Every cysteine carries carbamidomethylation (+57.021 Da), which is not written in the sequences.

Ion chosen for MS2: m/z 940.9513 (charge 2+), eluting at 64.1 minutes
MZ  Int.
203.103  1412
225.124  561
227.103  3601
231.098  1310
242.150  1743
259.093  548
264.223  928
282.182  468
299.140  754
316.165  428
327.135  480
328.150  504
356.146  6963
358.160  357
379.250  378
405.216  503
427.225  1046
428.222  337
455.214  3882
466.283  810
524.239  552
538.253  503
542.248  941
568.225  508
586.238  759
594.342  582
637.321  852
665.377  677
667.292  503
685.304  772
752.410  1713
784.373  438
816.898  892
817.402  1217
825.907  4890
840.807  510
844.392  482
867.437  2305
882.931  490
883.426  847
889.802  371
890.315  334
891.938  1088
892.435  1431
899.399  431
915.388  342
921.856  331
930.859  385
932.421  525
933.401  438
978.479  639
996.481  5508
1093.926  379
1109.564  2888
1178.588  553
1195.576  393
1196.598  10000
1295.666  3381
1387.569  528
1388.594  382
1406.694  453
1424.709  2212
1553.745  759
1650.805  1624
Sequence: TEPEEVSIEDSAQSDLK[+4.0251]
How sure: 0.99
Mods: a SILAC label on K17
Molecular formula: C77H121[2H]4N19O35
Precursor mass error: +2.3 ppm
Backbone bonds with an ion: 14 of 16
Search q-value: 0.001
Organism: Homo sapiens
Neutral mass: 1879.888 Da
Stretches of unproven order: T1-E2, L16-K17
Assignments: y2 264.22; y3 379.25; y4 466.28; y5 594.34; y6 665.38; y7 752.41; y8 867.44; y9 996.48; y10 1109.56; y11 1196.60; y12 1295.67; y13 1424.71; y14 1553.75; y15 1650.81; y15^2 825.91; b2 231.10; b3 328.15; b5 586.24; b6 685.30; y9-H2O 978.48; y11-H2O 1178.59; y13-H2O 1406.69; y15-H2O^2 816.90; b5-H2O 568.23; b6-H2O 667.29; a2 203.10; int EP 227.10; int EE 259.09; int EPE 356.15; int EEV 358.16; int PEEV 455.21; int PEEVS 542.25; y15-H2O^2 iso1 817.40

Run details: Sample from Homo sapiens. Experimental condition: strain: Jurkat (CD22BBz CAR clone) co-incubated with NALM6; material: cells; time: 15 min co-incubation; extract: phosphopeptides (TiO2 and Fe-NTA enrichment); fraction: high pH fraction 6. Digestion enzyme: trypsin. MS/MS on Q Exactive HF-X, fragmentation by HCD.